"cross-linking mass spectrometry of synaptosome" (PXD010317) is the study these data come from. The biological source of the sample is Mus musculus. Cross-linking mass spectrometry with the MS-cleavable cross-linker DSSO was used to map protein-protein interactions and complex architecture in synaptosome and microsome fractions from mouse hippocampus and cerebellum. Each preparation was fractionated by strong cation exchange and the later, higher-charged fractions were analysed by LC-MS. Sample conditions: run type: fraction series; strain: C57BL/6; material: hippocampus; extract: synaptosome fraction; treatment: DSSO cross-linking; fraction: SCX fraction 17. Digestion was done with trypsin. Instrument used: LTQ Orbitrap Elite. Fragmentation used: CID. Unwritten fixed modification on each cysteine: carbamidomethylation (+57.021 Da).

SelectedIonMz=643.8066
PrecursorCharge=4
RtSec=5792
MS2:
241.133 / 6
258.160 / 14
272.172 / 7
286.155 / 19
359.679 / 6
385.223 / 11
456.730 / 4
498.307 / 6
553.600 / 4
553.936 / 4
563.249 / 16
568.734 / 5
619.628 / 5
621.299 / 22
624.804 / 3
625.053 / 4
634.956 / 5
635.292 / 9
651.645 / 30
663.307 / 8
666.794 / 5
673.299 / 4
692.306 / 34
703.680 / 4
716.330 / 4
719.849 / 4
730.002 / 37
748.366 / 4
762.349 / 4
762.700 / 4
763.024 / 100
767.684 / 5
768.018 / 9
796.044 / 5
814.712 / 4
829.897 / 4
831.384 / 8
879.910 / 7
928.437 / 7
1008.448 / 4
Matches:
  WVVIGDEN[Deamidated]YGEGSSREHAALEPR (0.90)
Molecular formula: C111H166N32O39 | Calculated monoisotopic mass: 2571.1990 Da | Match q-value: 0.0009 | From protein: Aconitate hydratase, mitochondrial (Aco2, Q99KI0) | Residues: 657-679 | Protein's organism: Mus musculus | Precursor neutral mass: 2571.197 Da
Identified fragments: 272.172 -> y2 | 719.849 -> y13++ | 748.366 -> y14++ | 829.897 -> y15++ | 553.600 -> y15+++ | 634.956 -> y17+++ | 673.299 -> y18+++ | 692.306 -> y19+++ | 730.002 -> y20+++ | 763.024 -> y21+++ | 796.044 -> y22+++ | 286.155 -> b2 | 385.223 -> b3 | 498.307 -> b4 | 767.684 -> b21+++ | 258.160 -> a2 | 553.936 -> y15+++ M+1 | 635.292 -> y17+++ M+1 | 768.018 -> b21+++ M+1